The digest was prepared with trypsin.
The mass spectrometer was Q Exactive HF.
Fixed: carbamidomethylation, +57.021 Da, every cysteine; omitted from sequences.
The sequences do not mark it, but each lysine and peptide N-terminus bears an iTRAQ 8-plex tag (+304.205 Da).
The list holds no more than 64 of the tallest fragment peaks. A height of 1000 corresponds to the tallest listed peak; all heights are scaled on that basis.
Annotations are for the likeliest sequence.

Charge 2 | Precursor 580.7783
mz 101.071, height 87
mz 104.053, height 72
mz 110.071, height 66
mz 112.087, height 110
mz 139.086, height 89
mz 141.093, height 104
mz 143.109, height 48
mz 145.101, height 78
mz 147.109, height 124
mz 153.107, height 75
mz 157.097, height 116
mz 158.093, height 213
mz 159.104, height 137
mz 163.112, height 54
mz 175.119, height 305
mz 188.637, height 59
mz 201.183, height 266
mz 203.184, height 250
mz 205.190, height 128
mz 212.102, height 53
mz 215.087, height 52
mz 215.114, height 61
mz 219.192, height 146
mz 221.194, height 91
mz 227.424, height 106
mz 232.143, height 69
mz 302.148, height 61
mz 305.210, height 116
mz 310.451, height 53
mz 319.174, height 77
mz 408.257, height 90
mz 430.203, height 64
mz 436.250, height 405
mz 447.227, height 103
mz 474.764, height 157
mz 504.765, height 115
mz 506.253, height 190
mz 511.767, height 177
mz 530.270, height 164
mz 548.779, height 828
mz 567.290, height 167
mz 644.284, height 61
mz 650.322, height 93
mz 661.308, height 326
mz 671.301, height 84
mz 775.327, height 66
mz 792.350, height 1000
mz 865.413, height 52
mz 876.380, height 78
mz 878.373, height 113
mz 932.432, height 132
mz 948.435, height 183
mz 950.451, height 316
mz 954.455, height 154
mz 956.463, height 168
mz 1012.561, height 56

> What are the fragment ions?
- immonium Q, 101.071
- immonium M, 104.053
- immonium R-NH3, 112.087
- y1-NH3, 158.093
- y1, 175.119
- y2-NH3, 215.114
- y2, 232.143
- y3-NH3, 302.148
- cleaved tag, 305.210
- y3, 319.174
- a1, 408.257
- y4-NH3, 430.203
- b1, 436.250
- y4, 447.227
- y5-CH4SO, 530.270
- prec-CH4SO(2+), 548.779
- b2, 567.290
- y6-CH4SO, 661.308

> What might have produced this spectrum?
* MMM[Oxidation]QSGR [0.95]